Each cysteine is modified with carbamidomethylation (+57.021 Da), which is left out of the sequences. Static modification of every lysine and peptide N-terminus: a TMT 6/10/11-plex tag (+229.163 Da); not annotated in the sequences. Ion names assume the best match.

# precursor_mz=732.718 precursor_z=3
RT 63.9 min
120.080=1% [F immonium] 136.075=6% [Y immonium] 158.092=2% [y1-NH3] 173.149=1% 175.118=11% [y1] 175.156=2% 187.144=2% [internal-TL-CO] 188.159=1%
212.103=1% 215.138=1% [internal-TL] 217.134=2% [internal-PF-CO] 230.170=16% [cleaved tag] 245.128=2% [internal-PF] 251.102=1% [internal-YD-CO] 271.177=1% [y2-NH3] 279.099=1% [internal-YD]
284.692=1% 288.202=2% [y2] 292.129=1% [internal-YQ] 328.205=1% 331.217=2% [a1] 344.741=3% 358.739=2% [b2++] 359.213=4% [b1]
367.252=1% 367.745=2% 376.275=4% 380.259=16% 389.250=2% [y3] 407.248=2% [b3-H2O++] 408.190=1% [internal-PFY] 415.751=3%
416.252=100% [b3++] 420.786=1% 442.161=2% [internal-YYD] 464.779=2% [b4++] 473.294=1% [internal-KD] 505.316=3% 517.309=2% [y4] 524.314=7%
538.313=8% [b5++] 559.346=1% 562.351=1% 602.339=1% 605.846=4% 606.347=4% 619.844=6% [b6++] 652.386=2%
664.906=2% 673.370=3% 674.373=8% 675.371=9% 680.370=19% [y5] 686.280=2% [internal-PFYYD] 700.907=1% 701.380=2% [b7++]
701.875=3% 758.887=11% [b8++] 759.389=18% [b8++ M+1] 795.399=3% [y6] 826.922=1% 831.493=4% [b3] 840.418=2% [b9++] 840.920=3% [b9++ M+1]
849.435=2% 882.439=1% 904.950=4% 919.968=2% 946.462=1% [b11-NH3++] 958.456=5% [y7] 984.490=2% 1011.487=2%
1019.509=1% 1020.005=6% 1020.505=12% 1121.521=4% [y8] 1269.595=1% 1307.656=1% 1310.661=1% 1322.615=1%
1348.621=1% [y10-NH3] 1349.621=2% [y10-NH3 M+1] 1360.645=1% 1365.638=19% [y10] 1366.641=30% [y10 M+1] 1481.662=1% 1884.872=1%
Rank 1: EKDPFYYDYQTLR
Confidence: 0.99
Calculated mass: 2195.1305 Da; Backbone bonds with an ion: 12 of 12; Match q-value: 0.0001; From protein: FXYD domain-containing ion transport regulator 6 (Fxyd6, Q9D164); Residues: 25-37; Precursor neutral mass: 2195.132 Da; Stretches of unproven order: none

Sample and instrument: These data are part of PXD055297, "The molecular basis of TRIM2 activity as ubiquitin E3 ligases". Organisms in this study: Homo sapiens and Mus musculus. Sample details: method: TMT isobaric labelling, high pH reversed-phase fractionation, nanoLC-MS/MS DDA; fraction: fraction 11. The proteins were cleaved with trypsin. Acquired with HCD fragmentation.